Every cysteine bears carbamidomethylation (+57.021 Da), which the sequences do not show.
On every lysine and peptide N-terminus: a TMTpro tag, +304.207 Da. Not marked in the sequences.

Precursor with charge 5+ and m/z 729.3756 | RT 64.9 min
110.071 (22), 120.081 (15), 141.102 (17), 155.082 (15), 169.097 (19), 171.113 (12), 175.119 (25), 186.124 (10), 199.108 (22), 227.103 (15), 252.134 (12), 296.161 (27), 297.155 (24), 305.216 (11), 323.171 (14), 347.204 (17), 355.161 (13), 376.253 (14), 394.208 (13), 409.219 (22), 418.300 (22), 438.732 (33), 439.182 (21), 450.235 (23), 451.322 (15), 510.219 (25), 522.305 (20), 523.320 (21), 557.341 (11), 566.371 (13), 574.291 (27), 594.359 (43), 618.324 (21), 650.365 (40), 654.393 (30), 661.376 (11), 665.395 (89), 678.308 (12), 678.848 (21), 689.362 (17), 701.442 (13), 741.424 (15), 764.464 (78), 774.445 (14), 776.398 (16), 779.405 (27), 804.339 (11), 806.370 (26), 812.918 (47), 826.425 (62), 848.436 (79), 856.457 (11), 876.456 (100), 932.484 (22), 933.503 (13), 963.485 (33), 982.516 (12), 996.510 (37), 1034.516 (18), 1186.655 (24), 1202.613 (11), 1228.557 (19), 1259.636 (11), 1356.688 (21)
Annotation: y7 (876.456) | b4 (665.395) | b14++ (848.436) | b5 (764.464) | y16++ (826.425) | b13++ (812.918) | b3 (594.359) | y5 (650.365) | b17++ (996.510) | y8 (963.485) | y7++ (438.732) | int. PPT (296.161) | y6 (779.405) | int. PPEDA (510.219) | y1 (175.119) | b9 (1186.655) | int. PAQ (297.155) | int. PPTPG (450.235) | b16++ (932.484) | imm. H (110.071) | y3 (409.219) | int. PT (199.108) | y13 (1356.688) | b2 (523.320) | int. PPED (439.182) | y13++ (678.848) | y4 (522.305) | int. AP (169.097) | int. AP-CO (141.102) | int. PE (227.103) | int. PG (155.082) | imm. F (120.081) | b1 (376.253) | int. QPP (323.171) | int. PEQ (355.161) | int. PAQP (394.208) | int. PGP (252.134) | int. AV (171.113) | y11 (1202.613) | tag ion (305.216) | y12 (1259.636)
Peptide: AFAAVPTSHPPEDAPAQPPTPGPAASPEQLSFR (prob. 99%)
Chemical formula: C158[13C]7H249N41[15N]2O50
Share of listed intensity explained: 76%
Cleavages seen: 20 of 32
Source protein: Protein scribble homolog (SCRIB, Q14160)
Position in protein: 1323-1355
Species: Homo sapiens
Stretches of unproven order: P6-H9, P10-D13, P15-A16, P18-T20, P23-A25, S31-F32

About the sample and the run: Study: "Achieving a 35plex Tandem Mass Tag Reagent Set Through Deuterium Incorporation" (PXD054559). Organism: Homo sapiens. Sample details: material: cells. Proteins were cut into peptides with trypsin. Fragmentation type: HCD.